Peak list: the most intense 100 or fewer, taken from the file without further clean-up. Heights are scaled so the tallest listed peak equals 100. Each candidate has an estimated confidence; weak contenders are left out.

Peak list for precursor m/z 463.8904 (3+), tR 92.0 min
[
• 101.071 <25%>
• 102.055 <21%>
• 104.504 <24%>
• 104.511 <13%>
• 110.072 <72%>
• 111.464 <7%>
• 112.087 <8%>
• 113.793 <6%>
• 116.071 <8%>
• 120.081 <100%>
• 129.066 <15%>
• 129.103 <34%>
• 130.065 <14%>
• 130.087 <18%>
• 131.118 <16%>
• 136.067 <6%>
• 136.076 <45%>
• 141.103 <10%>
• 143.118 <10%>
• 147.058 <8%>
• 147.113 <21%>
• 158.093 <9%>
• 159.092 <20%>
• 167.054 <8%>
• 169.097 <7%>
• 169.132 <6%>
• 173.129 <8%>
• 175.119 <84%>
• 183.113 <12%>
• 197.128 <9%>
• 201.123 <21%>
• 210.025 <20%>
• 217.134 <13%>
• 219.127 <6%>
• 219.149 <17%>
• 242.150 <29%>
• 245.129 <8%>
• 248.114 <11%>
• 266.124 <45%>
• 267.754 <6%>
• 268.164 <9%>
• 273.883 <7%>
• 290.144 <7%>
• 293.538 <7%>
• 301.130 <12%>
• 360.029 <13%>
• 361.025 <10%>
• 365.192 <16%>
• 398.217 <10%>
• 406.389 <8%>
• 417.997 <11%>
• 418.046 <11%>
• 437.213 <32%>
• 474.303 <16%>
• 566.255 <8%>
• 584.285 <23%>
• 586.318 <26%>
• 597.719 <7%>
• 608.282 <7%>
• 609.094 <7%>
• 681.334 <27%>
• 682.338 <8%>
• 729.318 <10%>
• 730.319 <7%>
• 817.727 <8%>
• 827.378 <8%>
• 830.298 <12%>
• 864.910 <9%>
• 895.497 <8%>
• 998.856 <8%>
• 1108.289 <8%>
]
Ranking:
#1 GAHVSEQPFFDR	99%
Modified residues: none
Precursor mass error: +1.5 ppm
Matched intensity: 45%
Cleavages seen: 8 of 11
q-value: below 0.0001
Source protein: L-2,4-diaminobutyric acid acetyltransferase (ectA, Q7WHI7)
Location: 151-162
Organism: Bordetella bronchiseptica
Measured neutral mass: 1388.649 Da
Order not shown by the fragments: G1-A2, S5-Q7
Ion assignments: 101.07 = a(2), 102.06 = immonium E, 110.07 = immonium H, 112.09 = immonium R-NH3, 120.08 = immonium F, 129.07 = b(2), 158.09 = y(1)-NH3, 175.12 = y(1), 217.13 = int(PF-CO), 245.13 = int(PF), 248.11 = b(3)-H2O, 266.12 = b(3), 290.14 = y(2), 365.19 = b(4), 437.21 = y(3), 584.29 = y(4), 608.28 = b(11)^2, 681.33 = y(5), 682.34 = y(5) iso1

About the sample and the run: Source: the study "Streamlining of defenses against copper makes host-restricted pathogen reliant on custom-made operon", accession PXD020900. Species of origin: Bordetella bronchiseptica. Recorded for this sample: material: cells; medium: Stainer-Scholte medium. Proteins were proteolysed with trypsin. The peptides were measured on Q Exactive.